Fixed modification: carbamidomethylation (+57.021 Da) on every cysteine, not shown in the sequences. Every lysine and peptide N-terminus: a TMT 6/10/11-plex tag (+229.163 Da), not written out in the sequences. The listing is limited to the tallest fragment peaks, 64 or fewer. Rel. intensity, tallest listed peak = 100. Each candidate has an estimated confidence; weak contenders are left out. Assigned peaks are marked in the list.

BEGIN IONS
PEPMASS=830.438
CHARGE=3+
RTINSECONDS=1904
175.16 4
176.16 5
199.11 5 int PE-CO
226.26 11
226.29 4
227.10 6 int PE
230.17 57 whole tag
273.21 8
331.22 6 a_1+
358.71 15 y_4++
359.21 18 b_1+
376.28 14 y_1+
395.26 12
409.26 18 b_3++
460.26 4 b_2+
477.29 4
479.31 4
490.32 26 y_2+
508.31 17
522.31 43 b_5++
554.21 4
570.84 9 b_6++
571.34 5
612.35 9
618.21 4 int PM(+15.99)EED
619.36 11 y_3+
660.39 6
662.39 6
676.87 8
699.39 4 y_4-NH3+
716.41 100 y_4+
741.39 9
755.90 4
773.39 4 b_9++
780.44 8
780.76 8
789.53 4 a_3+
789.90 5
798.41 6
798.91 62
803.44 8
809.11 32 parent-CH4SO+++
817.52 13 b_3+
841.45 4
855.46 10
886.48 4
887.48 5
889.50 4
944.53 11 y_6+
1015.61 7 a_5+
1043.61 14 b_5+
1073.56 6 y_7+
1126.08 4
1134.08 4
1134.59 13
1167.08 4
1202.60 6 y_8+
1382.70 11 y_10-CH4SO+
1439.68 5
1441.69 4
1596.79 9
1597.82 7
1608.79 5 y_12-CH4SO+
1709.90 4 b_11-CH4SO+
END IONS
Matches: {"ETKPEPM(+15.99)EEDLPENK": "99%"}
PTMs: oxidation on M7
Molecular formula: C99[13C]12H180N21[15N]3O37S
Explained intensity: 61%
Bond coverage: 12 of 14
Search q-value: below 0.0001
Species: Homo sapiens
Neutral mass: 2488.292 Da
Order not shown by the fragments: P4-E5, D10-L11

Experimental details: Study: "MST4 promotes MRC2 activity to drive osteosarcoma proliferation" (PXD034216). Sample source (organism): Homo sapiens. Conditions of this sample: strain: SaOS-2; material: osteosarcoma cells; tmt mix: MST4 overexpression and empty vector control, three replicates each. The proteins were cleaved with trypsin. Measured on Orbitrap Fusion (HCD).